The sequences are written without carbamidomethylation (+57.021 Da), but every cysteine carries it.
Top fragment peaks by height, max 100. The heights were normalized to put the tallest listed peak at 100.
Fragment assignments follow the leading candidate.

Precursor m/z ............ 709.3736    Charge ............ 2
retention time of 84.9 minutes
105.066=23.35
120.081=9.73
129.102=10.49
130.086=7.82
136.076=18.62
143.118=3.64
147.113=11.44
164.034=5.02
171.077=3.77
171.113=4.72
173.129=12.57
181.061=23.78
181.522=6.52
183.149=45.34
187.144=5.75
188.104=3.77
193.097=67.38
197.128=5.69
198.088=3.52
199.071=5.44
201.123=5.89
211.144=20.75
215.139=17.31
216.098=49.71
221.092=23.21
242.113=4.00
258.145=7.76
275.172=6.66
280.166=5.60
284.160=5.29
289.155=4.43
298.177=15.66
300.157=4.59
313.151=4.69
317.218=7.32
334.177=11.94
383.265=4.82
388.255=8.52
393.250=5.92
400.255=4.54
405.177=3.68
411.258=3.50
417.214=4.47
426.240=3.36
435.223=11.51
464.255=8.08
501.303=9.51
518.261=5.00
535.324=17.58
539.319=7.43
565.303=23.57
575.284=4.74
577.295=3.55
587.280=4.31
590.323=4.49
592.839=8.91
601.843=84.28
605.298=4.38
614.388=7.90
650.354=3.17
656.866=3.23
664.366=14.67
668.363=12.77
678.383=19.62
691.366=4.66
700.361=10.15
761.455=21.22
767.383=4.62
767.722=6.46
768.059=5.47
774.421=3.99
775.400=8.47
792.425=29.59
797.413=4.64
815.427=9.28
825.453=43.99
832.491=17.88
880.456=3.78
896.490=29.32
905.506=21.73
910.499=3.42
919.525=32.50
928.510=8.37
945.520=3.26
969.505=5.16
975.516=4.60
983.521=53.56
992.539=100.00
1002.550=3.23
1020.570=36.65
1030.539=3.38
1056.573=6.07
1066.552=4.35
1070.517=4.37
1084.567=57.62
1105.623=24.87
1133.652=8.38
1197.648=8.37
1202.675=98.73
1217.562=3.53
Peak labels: y1 +K at 147.113, y3 +GL at 317.218, y4 +M[Oxidation] at 464.255, y5 +T at 565.303, y6 +L at 678.383, y7 +F at 825.453, y8 +A at 896.490, y9 +S at 983.521, y10 +T at 1084.567, y11 +L at 1197.648, b2 +GY at 221.092, b3 +L at 334.177, b4 +T at 435.223, y1-18 at 129.102, y1-17 at 130.086, y4-64 at 400.255, y5-64 at 501.303, y6-64 at 614.388, y7-64 at 761.455, y8-64 at 832.491, y9-64 at 919.525, y10-64 at 1020.570, y10-18 at 1066.552, y11-64 at 1133.652, y11-18^2 at 590.323, b4-18 at 417.214, b6-18 at 575.284, a2 at 193.097, parent-18^2 at 700.361, immonium F at 120.081, immonium Y at 136.076
Assignment: GYLTSAFLTM[Oxidation]GLK (secure)
PTMs: oxidation on M10 | Formula: C65H104N14O19S | Backbone bonds with an ion: 10 of 12 | Order not shown by the fragments: G1-Y2, G11-L12
Likely also present: SQPLSIQEFLQK (2+, m/z 709.39): b2 at 216.098, y2 at 275.172, b3 at 313.151, y3 at 388.255, y4 at 535.324, y5 at 664.366, y6 at 792.425, y7 at 905.506, y8 at 992.539, y9 at 1105.623, y10 at 1202.675

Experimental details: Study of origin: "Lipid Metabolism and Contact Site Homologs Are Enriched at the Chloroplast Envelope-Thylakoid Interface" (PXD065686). Source organism: Lathyrus oleraceus. Pea chloroplasts were lysed, and membranes were separated on discontinuous then continuous sucrose gradients. Fractions were TCA-precipitated, gel-loaded and digested in-gel with trypsin. Peptides were run by nano-LC-MS/MS on a CSH C18 column with an Orbitrap Eclipse and searched with Mascot. Recorded for this sample: material: chloroplast membrane fraction; extract: sucrose gradient membrane fraction, in-gel tryptic digest. Enzymatic digestion was performed using trypsin. The mass spectrometer was Orbitrap Eclipse.